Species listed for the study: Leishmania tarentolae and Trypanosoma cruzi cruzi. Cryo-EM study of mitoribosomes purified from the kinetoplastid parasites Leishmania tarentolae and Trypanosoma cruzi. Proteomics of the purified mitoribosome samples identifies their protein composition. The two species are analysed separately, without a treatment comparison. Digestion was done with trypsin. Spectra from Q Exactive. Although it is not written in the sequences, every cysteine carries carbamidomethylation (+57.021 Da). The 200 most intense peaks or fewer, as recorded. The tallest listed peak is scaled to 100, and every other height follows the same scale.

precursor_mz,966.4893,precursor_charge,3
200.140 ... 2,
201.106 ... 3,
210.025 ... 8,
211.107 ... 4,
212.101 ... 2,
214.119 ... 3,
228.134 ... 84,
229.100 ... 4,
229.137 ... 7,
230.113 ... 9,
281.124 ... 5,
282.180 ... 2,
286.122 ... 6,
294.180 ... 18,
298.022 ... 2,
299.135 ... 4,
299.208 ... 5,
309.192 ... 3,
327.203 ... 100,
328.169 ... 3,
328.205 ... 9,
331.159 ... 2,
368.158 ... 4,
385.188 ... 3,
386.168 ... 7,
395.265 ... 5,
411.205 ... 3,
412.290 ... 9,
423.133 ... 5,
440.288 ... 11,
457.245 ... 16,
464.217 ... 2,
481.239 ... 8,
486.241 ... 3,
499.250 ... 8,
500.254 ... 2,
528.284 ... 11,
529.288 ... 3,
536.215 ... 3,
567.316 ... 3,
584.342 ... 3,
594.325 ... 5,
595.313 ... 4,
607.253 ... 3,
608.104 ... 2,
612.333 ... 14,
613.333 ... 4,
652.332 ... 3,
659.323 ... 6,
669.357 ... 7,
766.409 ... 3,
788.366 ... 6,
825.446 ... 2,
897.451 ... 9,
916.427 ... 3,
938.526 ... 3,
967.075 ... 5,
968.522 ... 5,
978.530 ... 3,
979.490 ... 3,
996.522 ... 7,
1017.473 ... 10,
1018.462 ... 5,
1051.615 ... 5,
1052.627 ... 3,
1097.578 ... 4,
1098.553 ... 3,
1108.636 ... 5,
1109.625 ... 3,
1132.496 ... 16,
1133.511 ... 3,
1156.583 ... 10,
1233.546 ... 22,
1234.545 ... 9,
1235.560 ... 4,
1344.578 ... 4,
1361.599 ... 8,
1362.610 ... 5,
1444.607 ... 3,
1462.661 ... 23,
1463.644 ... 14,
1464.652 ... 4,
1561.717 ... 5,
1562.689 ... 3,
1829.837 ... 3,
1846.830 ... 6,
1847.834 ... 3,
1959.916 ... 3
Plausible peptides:
1. LNVIPSNSLLGPMVTQTDTQEMAYFK (99%)
PTMs: none
Elemental formula: C128H205N31O41S2
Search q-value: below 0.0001
Observed mass: 2896.446 Da
Order not shown by the fragments: L1-N2, P5-S8, P12-M13, F25-K26
Labelled peaks:
200.140  a2
201.106  PM-28 internal
211.107  b2-17
212.101  TQ-18 internal
214.119  NV internal
228.134  b2
229.100  PM internal
229.137  b2 iso1
230.113  TQ internal
281.124  PSN-18 internal
286.122  GPM internal
294.180  y2
299.135  PSN internal
299.208  a3
309.192  b3-18
327.203  b3
328.169  PMV internal
328.205  b3 iso1
331.159  TQT internal
385.188  GPMV internal
386.168  y6-17(2+)
412.290  a4
440.288  b4
457.245  y3
499.250  PSNSL internal
500.254  PSNSL internal iso1
528.284  y4
529.288  y4 iso1
612.333  PSNSLL internal
613.333  PSNSLL internal iso1
659.323  y5
788.366  y6
825.446  b8
916.427  y7
938.526  b9
1017.473  y8
1051.615  b10
1108.636  b11
1132.496  y9
1233.546  y10
1234.545  y10 iso1
1344.578  y11-17
1361.599  y11
1362.610  y11 iso1
1462.661  y12
1561.717  y13
1846.830  y16
1847.834  y16 iso1
1959.916  y17